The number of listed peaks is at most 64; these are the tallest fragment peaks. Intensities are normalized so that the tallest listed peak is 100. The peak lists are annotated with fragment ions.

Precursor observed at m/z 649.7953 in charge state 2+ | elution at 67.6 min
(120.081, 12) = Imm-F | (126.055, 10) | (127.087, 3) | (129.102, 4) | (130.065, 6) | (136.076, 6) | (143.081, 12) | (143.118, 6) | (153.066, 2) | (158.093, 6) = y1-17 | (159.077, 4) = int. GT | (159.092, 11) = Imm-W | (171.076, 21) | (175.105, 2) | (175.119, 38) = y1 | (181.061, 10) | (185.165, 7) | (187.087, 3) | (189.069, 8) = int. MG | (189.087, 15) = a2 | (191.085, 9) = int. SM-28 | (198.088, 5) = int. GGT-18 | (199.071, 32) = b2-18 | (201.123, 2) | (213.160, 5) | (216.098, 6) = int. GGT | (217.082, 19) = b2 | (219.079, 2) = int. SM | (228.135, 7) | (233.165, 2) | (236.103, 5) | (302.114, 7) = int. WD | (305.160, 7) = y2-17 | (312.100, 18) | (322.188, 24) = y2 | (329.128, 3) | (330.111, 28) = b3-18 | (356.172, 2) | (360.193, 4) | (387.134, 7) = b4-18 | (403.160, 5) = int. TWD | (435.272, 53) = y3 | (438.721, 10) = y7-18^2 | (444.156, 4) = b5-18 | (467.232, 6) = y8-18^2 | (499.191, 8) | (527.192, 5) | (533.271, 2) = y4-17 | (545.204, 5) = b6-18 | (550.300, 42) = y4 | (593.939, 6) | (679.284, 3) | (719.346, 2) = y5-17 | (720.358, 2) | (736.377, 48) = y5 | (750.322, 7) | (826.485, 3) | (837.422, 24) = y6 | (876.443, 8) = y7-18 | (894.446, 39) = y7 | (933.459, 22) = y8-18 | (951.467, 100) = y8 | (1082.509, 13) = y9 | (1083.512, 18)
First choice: ESMGGTWDLFR
Reliability: high
Modifications: none
Theoretical neutral mass: 1297.5761 Da
Mass error: -0.1 ppm
Intensity explained: 76%
Cleavages seen: 9 of 10
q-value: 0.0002
Source protein: FAD-containing monooxygenase EthA (ethA, P9WNF9)
Residues: 39-49

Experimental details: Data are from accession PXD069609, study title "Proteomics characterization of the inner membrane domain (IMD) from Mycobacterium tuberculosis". Organism of origin: Mycobacterium tuberculosis TBR27. Conditions of this sample: material: inner membrane domain fraction; medium: Middlebrook 7H9 with OADC. enzyme=trypsin. Run on Q Exactive.